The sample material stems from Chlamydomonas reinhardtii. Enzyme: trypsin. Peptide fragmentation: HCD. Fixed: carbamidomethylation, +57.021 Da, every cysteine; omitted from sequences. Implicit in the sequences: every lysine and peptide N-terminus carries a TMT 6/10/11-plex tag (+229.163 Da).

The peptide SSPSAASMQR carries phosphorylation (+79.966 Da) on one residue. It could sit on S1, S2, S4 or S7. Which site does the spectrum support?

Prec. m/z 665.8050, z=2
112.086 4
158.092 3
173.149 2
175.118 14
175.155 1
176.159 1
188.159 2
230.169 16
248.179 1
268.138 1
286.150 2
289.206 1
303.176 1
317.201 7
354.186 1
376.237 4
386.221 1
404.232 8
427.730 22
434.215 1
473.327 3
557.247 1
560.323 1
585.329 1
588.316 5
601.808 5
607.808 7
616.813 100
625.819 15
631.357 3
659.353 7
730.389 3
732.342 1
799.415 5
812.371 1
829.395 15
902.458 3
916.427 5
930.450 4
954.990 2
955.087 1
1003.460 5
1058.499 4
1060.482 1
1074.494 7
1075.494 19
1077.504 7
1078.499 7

The site turns out to be S7: SSPSAAS[Phospho]MQR. Fits S7, not S4: b4 at 588.316, b5 at 659.353 and b6 at 730.389. There is a fit between b2 at 404.232, b4 at 588.316 and b5 at 659.353 and S7, and none between b2 at 404.232, b4 at 588.316 and b5 at 659.353 and S2. b1 at 317.201, b2 at 404.232 and b5 at 659.353 will fit S7 but will not fit S1.

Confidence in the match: almost certain
Identified fragments: parent-98^2+ (616.813) | tag ion (230.169) | y8-98 (829.395) | y1 (175.118) | b2 (404.232) | b1 (317.201) | b5 (659.353) | b7-98 (799.415) | b4 (588.316) | y9-98 (916.427) | a2 (376.237) | b8-98 (930.450) | b9-98 (1058.499) | imm(R-17) (112.086) | b6 (730.389) | a5 (631.357) | y1-17 (158.092) | y2-17 (286.150) | y2 (303.176) | y3 (434.215) | y7-98 (732.342) | a4 (560.323) | b2-18 (386.221) | a1 (289.206)